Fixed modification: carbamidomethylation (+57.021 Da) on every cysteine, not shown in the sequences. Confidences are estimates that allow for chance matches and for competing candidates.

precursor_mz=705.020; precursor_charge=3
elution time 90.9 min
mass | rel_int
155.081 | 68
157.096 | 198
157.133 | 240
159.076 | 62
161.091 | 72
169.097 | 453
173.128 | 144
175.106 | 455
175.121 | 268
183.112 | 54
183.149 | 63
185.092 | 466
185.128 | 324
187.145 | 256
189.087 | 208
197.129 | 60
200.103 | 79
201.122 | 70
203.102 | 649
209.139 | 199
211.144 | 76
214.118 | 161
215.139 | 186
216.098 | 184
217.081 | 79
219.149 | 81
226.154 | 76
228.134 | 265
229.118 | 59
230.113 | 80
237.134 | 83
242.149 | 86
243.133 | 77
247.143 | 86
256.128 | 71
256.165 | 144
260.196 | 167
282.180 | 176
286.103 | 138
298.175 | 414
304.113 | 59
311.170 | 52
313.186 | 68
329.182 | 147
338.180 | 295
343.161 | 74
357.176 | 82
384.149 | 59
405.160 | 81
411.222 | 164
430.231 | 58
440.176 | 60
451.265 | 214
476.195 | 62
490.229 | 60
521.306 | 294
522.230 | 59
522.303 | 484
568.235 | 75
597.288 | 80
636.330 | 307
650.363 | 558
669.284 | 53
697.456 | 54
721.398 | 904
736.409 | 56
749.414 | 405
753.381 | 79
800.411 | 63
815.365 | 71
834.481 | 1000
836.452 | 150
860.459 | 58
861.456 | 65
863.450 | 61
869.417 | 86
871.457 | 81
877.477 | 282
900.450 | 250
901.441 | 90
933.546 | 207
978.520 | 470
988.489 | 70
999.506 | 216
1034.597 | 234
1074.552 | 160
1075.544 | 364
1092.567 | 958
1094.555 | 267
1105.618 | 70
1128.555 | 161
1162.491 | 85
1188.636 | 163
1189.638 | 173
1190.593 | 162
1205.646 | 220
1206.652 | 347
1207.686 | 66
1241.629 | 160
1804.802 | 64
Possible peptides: {"TSDTAGDGTTTATVLAQAIYR": "99%"}
Theoretical neutral mass: 2112.0335 Da; Neutral mass: 2112.038 Da; Residues whose order the peaks leave open: T1-S2, G6-A12
Peak labels:
* 161.091 = a2
* 175.121 = y1
* 189.087 = b2
* 230.113 = int. TAG
* 286.103 = b3-H2O
* 304.113 = b3
* 313.186 = int. LAQ
* 338.180 = y2
* 405.160 = b4
* 451.265 = y3
* 476.195 = b5
* 522.303 = y4
* 650.363 = y5
* 721.398 = y6
* 834.481 = y7
* 933.546 = y8
* 1034.597 = y9
* 1162.491 = b13-H2O

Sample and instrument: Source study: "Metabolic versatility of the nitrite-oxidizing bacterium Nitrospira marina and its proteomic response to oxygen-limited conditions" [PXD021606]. The analysed material came from Nitrospira marina Nb-295. Sample conditions: strain: Nb-295; material: cells. Proteolytic enzyme: trypsin. The instrument was Q Exactive.